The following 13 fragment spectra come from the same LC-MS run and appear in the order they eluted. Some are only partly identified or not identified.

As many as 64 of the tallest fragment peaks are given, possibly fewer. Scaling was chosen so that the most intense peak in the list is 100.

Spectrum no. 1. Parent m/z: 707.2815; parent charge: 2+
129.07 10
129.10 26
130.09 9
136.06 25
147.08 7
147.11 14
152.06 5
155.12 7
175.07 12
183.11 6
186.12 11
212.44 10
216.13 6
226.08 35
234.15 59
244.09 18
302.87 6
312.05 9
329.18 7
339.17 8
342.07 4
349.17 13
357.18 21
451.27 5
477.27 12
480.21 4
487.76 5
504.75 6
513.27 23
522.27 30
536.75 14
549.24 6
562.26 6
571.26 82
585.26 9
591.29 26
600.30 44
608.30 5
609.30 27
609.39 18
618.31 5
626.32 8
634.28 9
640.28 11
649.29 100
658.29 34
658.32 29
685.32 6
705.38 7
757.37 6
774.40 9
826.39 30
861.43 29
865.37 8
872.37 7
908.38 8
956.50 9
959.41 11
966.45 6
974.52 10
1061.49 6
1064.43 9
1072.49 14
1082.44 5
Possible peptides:
#1 SSS[+79.9663]ISS[+79.9663]IDKDSK - highly likely
Ion assignments: {"129.10": "y1-H2O", "130.09": "y1-NH3", "147.08": "a2", "147.11": "y1", "175.07": "b2", "216.13": "y2-H2O", "234.15": "y2", "244.09": "b3-H3PO4", "342.07": "b3", "349.17": "y3", "357.18": "b4-H3PO4", "477.27": "y4", "480.21": "y8 2+", "487.76": "y9-H3PO4 2+", "536.75": "y9 2+", "571.26": "y10-H3PO4 2+", "658.29": "prec-H3PO4 2+", "705.38": "y6", "774.40": "y7-H3PO4", "861.43": "y8-H3PO4", "872.37": "y7", "959.41": "y8", "974.52": "y9-H3PO4", "1072.49": "y9", "1082.44": "b10-H3PO4"}

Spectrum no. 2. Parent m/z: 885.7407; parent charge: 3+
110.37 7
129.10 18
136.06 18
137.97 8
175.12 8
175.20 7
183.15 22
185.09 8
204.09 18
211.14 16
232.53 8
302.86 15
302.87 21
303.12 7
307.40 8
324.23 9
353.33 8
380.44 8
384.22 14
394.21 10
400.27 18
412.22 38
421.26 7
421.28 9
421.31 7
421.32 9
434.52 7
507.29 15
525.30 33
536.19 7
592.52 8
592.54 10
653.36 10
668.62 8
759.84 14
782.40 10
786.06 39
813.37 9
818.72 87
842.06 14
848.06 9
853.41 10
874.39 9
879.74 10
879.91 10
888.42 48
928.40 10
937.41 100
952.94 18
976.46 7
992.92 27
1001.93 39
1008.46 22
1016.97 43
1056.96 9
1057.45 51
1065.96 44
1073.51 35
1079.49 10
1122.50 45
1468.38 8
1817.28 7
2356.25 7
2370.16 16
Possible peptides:
#1 GGSPIIQEPEEPSEHREESS[+79.9663]PRK - more likely than not
#2 GGSPIIQEPEEPS[+79.9663]EHREESSPRK - less likely
#3 GGSPIIQEPEEPSEHREES[+79.9663]SPRK - less likely
The peaks do not settle the modification site.
Ion assignments, assuming the first: {"129.10": "y1-H2O", "183.15": "internal PI-CO", "185.09": "internal SP", "211.14": "internal PI", "324.23": "internal PII", "384.22": "a5", "394.21": "b5-H2O", "400.27": "y3", "412.22": "b5", "507.29": "b6-H2O", "525.30": "b6", "653.36": "b7", "759.84": "y12 2+", "782.40": "b8", "818.72": "y20 3+", "879.74": "prec-H2O 3+", "888.42": "y15-H3PO4 2+", "928.40": "y15-H2O 2+", "937.41": "y15 2+", "952.94": "y16-H3PO4 2+", "992.92": "y16-H2O 2+", "1001.93": "y16 2+", "1016.97": "y17-H3PO4 2+", "1056.96": "y17-H2O 2+", "1057.45": "y17-NH3 2+", "1065.96": "y17 2+", "1073.51": "y18-H3PO4 2+", "1079.49": "b20-H3PO4 2+", "1122.50": "y18 2+"}

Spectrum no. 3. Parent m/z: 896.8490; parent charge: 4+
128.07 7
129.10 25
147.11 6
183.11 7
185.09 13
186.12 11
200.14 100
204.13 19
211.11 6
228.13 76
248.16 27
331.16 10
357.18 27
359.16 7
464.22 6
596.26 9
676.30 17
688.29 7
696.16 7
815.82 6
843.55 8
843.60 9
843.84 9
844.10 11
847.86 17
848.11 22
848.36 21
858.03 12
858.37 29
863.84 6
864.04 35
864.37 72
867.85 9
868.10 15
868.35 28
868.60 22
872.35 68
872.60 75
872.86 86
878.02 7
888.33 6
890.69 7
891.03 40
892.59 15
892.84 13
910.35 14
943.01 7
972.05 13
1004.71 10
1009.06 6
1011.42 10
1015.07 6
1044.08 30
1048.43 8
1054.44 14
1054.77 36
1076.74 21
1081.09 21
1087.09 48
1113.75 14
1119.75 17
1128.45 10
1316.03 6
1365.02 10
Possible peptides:
#1 NLESEGKPEDEGS[+79.9663]TEDEGKS[+79.9663]DEEEKPDMEGK - about even
#2 NLESEGKPEDEGST[+79.9663]EDEGKS[+79.9663]DEEEKPDMEGK - less likely
#3 NLES[+79.9663]EGKPEDEGSTEDEGKS[+79.9663]DEEEKPDMEGK - less likely
The peaks do not settle the modification site.
Ion assignments, assuming the first: {"129.10": "y1-H2O", "147.11": "y1", "186.12": "y2-H2O", "200.14": "a2", "204.13": "y2", "211.11": "b2-NH3", "228.13": "b2", "357.18": "b3", "464.22": "y4", "596.26": "y10 2+", "676.30": "y6", "688.29": "y12-H3PO4 2+", "872.35": "prec-H3PO4 4+", "872.60": "prec-H3PO4 4+ M+1", "872.86": "prec-H3PO4 4+ M+2", "892.59": "prec-NH3 4+", "892.84": "prec-NH3 4+ M+1", "943.01": "y24 3+", "1004.71": "y26 3+", "1076.74": "y28 3+", "1119.75": "y29 3+", "1365.02": "y24-H3PO4 2+"}

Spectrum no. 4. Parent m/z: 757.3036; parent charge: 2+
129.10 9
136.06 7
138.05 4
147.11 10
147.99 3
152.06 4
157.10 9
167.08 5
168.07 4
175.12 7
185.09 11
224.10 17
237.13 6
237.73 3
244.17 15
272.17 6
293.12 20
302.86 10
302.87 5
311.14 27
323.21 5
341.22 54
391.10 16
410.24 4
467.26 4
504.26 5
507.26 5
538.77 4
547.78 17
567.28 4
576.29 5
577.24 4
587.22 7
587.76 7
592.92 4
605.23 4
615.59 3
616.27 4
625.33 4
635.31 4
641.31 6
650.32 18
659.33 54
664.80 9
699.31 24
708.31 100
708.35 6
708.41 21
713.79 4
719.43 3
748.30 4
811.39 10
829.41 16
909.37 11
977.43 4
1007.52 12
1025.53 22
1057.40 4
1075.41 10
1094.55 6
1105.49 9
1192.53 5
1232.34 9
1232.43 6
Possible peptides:
#1 S[+79.9663]PGSPVGEGTGS[+79.9663]PPK - more likely than not
#2 SPGS[+79.9663]PVGEGTGS[+79.9663]PPK - less likely
The peaks do not settle the modification site.
Ion assignments, assuming the first: {"129.10": "y1-H2O", "147.11": "y1", "157.10": "internal VG", "167.08": "b2-H3PO4", "185.09": "internal SP", "224.10": "b3-H3PO4", "244.17": "y2", "311.14": "b4-H3PO4", "323.21": "y3-H2O", "341.22": "y3", "391.10": "b4-H2O", "410.24": "y4-H3PO4", "467.26": "y5-H3PO4", "504.26": "y11-H3PO4 2+", "507.26": "b6-H3PO4", "547.78": "y12-H3PO4 2+", "576.29": "y13-H3PO4 2+", "577.24": "a6", "587.22": "b6-H2O", "587.76": "y12-H2O 2+", "605.23": "b6", "616.27": "y13-H2O 2+", "625.33": "y7-H3PO4", "664.80": "y14-H2O 2+", "708.31": "prec-H3PO4 2+", "748.30": "prec-H2O 2+", "811.39": "y9-H3PO4", "909.37": "y9", "1007.52": "y11-H3PO4", "1075.41": "b12-H3PO4", "1094.55": "y12-H3PO4", "1105.49": "y11", "1192.53": "y12"}

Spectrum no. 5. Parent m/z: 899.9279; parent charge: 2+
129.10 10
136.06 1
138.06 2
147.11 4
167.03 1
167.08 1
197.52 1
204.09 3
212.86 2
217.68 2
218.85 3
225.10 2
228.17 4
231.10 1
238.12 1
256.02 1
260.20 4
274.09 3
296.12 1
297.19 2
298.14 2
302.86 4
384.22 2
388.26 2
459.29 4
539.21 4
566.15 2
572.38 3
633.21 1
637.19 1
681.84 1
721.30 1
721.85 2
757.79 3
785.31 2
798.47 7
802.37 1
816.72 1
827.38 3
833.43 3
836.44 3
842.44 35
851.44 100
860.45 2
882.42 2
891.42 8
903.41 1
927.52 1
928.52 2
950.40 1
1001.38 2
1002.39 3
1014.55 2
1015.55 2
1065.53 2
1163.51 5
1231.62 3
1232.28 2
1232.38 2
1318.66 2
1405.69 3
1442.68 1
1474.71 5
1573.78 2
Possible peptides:
#1 KVS[+79.9663]SSSESEPELAQLK - about even
#2 KVSS[+79.9663]SSESEPELAQLK - less likely
#3 KVSSS[+79.9663]SESEPELAQLK - less likely
#4 KVSSSS[+79.9663]ESEPELAQLK - less likely
The peaks do not settle the modification site.
Ion assignments, assuming the first: {"129.10": "y1-H2O", "147.11": "y1", "228.17": "b2", "260.20": "y2", "297.19": "b3-H3PO4", "384.22": "b4-H3PO4", "388.26": "y3", "459.29": "y4", "572.38": "y5", "785.31": "b7", "798.47": "y7", "903.41": "b9-H3PO4", "927.52": "y8", "928.52": "y8 M+1", "1001.38": "b9", "1014.55": "y9"}

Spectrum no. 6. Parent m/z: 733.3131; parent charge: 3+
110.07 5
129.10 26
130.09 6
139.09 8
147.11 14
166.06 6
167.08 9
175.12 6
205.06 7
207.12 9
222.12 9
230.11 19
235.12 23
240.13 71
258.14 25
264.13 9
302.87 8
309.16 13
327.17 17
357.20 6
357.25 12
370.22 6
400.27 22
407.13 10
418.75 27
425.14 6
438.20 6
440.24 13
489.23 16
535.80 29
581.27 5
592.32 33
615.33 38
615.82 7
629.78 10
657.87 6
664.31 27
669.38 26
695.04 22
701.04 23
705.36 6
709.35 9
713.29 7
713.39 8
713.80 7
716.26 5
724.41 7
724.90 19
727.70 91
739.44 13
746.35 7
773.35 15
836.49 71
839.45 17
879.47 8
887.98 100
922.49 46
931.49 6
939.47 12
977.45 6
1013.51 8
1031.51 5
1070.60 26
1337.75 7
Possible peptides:
#1 M[+15.9949]GPSSSPIPS[+79.9663]PSPS[+79.9663]PTDPKR - highly likely
#2 M[+15.9949]GPSSSPIPSPS[+79.9663]PS[+79.9663]PTDPKR - less likely
The peaks do not settle the modification site.
Ion assignments, assuming the first: {"175.12": "y1", "205.06": "b2", "357.20": "y6 2+", "400.27": "y3", "440.24": "y8-H3PO4 2+", "489.23": "y8 2+", "581.27": "y10 2+", "664.31": "y12-H3PO4 2+", "709.35": "b8-CH4SO", "713.29": "y12 2+", "713.39": "y6", "713.80": "y12 2+ M+1", "773.35": "b8", "879.47": "y8-H3PO4", "977.45": "y8"}

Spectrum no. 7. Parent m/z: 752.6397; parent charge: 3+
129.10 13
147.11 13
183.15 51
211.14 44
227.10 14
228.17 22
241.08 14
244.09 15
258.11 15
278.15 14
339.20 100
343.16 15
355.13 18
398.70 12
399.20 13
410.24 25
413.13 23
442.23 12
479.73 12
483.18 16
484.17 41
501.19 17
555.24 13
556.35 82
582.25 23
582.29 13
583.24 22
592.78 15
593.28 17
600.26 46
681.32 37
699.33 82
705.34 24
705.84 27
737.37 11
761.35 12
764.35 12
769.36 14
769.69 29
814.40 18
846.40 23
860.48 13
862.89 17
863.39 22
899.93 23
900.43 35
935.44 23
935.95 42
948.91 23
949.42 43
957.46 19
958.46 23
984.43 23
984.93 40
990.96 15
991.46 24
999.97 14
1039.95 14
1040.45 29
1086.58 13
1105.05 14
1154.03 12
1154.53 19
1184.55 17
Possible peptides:
#1 EENQAGPEATTS[+79.9663]DPQDLDMK - less likely
#2 EENQAGPEATT[+79.9663]SDPQDLDMK - less likely
#3 EENQAGPEAT[+79.9663]TSDPQDLDMK - less likely
The peaks do not settle the modification site.
Ion assignments, assuming the first: {"129.10": "y1-H2O", "147.11": "y1", "241.08": "b2-H2O", "278.15": "y2", "355.13": "b3-H2O", "483.18": "b4-H2O", "484.17": "b4-NH3", "501.19": "b4", "846.40": "y7"}

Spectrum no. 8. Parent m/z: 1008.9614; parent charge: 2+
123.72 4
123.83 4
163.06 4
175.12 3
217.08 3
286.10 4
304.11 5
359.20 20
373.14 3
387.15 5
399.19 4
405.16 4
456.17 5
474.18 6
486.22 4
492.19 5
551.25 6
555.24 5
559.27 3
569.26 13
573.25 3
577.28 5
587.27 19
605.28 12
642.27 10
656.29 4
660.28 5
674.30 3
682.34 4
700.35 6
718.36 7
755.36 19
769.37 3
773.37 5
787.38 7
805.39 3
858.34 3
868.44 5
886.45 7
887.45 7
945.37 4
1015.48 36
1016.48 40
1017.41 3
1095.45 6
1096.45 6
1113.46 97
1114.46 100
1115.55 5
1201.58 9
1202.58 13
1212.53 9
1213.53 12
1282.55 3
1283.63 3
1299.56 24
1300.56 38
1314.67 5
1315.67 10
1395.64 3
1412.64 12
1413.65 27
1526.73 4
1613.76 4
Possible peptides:
#1 TSSESIISVPASSTSGS[+79.9663]PSR - more likely than not
#2 TSSESIISVPASSTS[+79.9663]GSPSR - less likely
#3 TSSESIISVPASS[+79.9663]TSGSPSR - less likely
#4 TSSESIISVPASST[+79.9663]SGSPSR - less likely
The peaks do not settle the modification site.
Ion assignments, assuming the first: {"175.12": "y1", "217.08": "internal SE", "286.10": "internal SSE-H2O", "304.11": "internal SSE", "359.20": "y3", "387.15": "b4-H2O", "405.16": "b4", "474.18": "b5-H2O", "492.19": "b5", "577.28": "a6", "587.27": "b6-H2O", "605.28": "b6", "700.35": "b7-H2O", "718.36": "b7", "787.38": "b8-H2O", "805.39": "b8", "858.34": "y8", "886.45": "b9-H2O", "887.45": "b9-H2O M+1", "945.37": "y9", "1015.48": "y11-H3PO4", "1016.48": "y11-H3PO4 M+1", "1095.45": "y11-H2O", "1096.45": "y11-H2O M+1", "1113.46": "y11", "1114.46": "y11 M+1", "1201.58": "y13-H3PO4", "1212.53": "y12", "1213.53": "y12 M+1", "1299.56": "y13", "1300.56": "y13 M+1", "1314.67": "y14-H3PO4", "1412.64": "y14"}

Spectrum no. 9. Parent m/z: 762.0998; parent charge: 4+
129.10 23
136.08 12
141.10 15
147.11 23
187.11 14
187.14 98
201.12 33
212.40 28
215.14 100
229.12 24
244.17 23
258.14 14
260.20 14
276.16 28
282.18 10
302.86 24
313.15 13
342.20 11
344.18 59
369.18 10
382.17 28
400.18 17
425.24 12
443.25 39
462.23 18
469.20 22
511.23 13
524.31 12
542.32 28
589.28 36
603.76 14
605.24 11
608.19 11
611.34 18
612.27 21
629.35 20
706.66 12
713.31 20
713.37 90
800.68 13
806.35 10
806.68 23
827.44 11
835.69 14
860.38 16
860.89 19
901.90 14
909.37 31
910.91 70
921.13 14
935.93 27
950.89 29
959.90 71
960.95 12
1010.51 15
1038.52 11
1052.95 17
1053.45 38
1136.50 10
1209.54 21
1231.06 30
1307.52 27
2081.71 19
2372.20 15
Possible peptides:
#1 TLEVVSPSQSVTGSAGHTPYYQS[+79.9663]PTDEK - highly likely
Ion assignments: {"129.10": "y1-H2O", "136.08": "immonium Y", "147.11": "y1", "187.11": "internal VS", "187.14": "a2", "201.12": "internal VT", "215.14": "b2", "229.12": "internal EV", "258.14": "y2-H2O", "276.16": "y2", "313.15": "internal PSQ", "342.20": "internal LEV", "344.18": "b3", "400.18": "internal SPSQ", "425.24": "b4-H2O", "443.25": "b4", "524.31": "b5-H2O", "542.32": "b5", "589.28": "y5", "611.34": "b6-H2O", "629.35": "b6", "806.35": "y22 3+", "806.68": "y22 3+ M+1", "860.38": "y16-H3PO4 2+", "860.89": "y16-H3PO4 2+ M+1", "909.37": "y16 2+", "910.91": "y17-H3PO4 2+", "950.89": "y17-H2O 2+", "959.90": "y17 2+", "1010.51": "b10-H2O", "1052.95": "y19 2+", "1053.45": "y19 2+ M+1", "1209.54": "y10-H3PO4", "1307.52": "y10"}

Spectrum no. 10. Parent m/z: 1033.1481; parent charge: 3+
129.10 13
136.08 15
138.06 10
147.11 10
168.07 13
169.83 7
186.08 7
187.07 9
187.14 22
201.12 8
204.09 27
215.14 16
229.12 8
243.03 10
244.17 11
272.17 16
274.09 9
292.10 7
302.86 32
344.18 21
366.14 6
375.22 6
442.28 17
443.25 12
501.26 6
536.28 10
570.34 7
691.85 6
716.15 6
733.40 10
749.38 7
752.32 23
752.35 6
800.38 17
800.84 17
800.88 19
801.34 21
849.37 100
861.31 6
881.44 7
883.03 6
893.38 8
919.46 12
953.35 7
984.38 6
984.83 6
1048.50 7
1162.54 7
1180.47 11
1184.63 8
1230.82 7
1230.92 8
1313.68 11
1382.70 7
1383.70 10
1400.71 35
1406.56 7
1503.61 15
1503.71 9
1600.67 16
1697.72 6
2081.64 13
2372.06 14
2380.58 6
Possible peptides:
#1 KAPQSLEVM[+15.9949]AIESPPPPEPTPADC[+57.0215]QS[+79.9663]PK - more likely than not
#2 KAPQSLEVM[+15.9949]AIESPPPPEPT[+79.9663]PADC[+57.0215]QSPK - less likely
The peaks do not settle the modification site.
Ion assignments, assuming the first: {"129.10": "y1-H2O", "147.11": "y1", "244.17": "y2", "536.28": "b10 2+", "691.85": "b13-H2O 2+", "749.38": "b14 2+", "752.32": "y13 2+", "800.38": "y15-H3PO4 2+", "800.84": "y14 2+", "800.88": "y15-H3PO4 2+ M+1", "801.34": "y14 2+ M+1", "849.37": "y15 2+", "1180.47": "y10", "1184.63": "b11", "1313.68": "b12", "1382.70": "b13-H2O", "1383.70": "b13-H2O M+1", "1400.71": "b13", "1406.56": "y12", "1503.61": "y13", "1600.67": "y14", "1697.72": "y15"}

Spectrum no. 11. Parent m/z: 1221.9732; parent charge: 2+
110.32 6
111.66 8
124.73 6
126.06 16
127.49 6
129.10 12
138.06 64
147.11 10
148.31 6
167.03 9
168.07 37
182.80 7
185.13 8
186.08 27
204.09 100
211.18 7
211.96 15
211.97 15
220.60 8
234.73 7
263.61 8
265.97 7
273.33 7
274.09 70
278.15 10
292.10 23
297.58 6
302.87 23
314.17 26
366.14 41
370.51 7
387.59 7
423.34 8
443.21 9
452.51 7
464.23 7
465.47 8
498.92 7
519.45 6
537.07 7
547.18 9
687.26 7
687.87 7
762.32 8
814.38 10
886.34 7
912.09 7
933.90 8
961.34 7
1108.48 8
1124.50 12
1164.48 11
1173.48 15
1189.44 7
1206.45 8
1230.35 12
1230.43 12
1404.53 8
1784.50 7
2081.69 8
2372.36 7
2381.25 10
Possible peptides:
#1 IAELEEEQS[+79.9663]QGSTTNS[+79.9663]DWMK - highly likely
Ion assignments: {"129.10": "y1-H2O", "147.11": "y1", "185.13": "b2", "278.15": "y2", "314.17": "b3", "464.23": "y3", "762.32": "y6-H3PO4", "814.38": "b7", "961.34": "y7", "1108.48": "y10-H3PO4", "1206.45": "y10"}

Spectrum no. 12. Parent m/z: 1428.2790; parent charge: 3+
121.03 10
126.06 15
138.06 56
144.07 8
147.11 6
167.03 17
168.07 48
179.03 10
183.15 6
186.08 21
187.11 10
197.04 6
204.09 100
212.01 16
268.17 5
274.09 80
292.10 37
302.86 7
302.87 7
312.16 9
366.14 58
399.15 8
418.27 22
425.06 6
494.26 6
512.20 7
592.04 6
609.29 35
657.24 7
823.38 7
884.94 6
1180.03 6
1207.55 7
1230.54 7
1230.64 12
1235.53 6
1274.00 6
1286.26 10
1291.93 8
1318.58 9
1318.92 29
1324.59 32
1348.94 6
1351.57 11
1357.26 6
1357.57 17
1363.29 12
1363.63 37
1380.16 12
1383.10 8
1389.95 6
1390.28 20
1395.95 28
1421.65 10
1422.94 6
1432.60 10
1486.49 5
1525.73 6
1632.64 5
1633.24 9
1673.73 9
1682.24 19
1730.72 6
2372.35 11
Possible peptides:
#1 DVPLGPEDPKEEDGSFDYSDEDNKPLQGS[+79.9663]QTS[+79.9663]LDGTIK - less likely
#2 DVPLGPEDPKEEDGSFDYSDEDNKPLQGSQT[+79.9663]S[+79.9663]LDGTIK - less likely
#3 DVPLGPEDPKEEDGSFDYSDEDNKPLQGS[+79.9663]QT[+79.9663]SLDGTIK - less likely
The peaks do not settle the modification site.
Ion assignments, assuming the first: {"147.11": "y1", "187.11": "a2", "312.16": "b3", "418.27": "y4", "823.38": "b8", "1421.65": "b13", "1730.72": "y30 2+"}

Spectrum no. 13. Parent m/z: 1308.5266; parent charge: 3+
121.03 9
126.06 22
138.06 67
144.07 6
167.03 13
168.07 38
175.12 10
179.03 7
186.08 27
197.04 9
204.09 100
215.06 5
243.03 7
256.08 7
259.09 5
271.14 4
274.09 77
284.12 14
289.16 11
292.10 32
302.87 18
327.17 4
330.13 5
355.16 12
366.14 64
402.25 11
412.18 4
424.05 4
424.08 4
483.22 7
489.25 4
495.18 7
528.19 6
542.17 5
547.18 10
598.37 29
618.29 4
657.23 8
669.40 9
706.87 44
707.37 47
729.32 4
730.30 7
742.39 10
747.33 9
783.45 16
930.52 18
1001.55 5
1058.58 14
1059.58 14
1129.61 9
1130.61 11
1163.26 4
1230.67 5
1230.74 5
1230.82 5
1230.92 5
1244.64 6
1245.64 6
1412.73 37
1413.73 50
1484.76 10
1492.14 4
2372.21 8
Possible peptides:
#1 GVNFAEEPMQS[+79.9663]DS[+79.9663]EDGEEEEAAPADAGAFNAPVINR - highly likely
Ion assignments: {"175.12": "y1", "271.14": "b3", "284.12": "internal PAD", "289.16": "y2", "330.13": "internal AEE", "355.16": "internal APAD", "402.25": "y3", "412.18": "internal PADAG", "483.22": "internal PADAGA", "489.25": "b5", "598.37": "y5", "618.29": "b6", "669.40": "y6", "706.87": "y14 2+", "707.37": "y14 2+ M+1", "729.32": "b7-H2O", "730.30": "b7-NH3", "742.39": "y15 2+", "747.33": "b7", "783.45": "y7", "930.52": "y8", "1001.55": "y9", "1058.58": "y10", "1059.58": "y10 M+1", "1129.61": "y11", "1130.61": "y11 M+1", "1244.64": "y12", "1245.64": "y12 M+1", "1412.73": "y14", "1413.73": "y14 M+1"}

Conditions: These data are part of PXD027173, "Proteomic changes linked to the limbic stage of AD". The sample is from Homo sapiens. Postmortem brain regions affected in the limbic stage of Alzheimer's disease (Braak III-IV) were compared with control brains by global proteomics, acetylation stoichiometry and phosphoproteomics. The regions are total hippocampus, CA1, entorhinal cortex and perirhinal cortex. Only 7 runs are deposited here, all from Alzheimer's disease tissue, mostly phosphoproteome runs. The proteins were cleaved with trypsin. Instrument: Q Exactive HF (fragmentation by HCD).